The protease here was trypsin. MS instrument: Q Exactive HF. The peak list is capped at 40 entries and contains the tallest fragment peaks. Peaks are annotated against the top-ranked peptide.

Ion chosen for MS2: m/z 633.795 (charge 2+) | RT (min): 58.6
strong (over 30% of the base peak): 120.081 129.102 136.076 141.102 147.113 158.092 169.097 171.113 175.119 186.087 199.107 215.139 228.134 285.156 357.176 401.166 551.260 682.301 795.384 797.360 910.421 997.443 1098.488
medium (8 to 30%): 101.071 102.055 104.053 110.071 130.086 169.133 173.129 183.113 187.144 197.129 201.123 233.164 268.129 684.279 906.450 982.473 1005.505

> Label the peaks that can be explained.
175.12 y1 | 551.26 y5 | 682.30 y6 | 795.38 y7 | 997.44 y9 | 1098.49 y10 | 169.10 b2 | 357.18 b4 | 158.09 y1-NH3 | 141.10 a2 | 171.11 internal-PT-CO | 199.11 internal-PT | 401.17 internal-PTSD | 104.05 immonium M

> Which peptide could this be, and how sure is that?
APTSDIMGSMTR (0.99)

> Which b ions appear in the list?
b2 and b4.

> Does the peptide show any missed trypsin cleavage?
It has none.

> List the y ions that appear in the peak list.
y1, y5, y6, y7, y9 and y10.

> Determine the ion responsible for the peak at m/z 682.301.
That's y6 at m/z 682.301, in other words the last 6 residues (MGSMTR), charge 1+.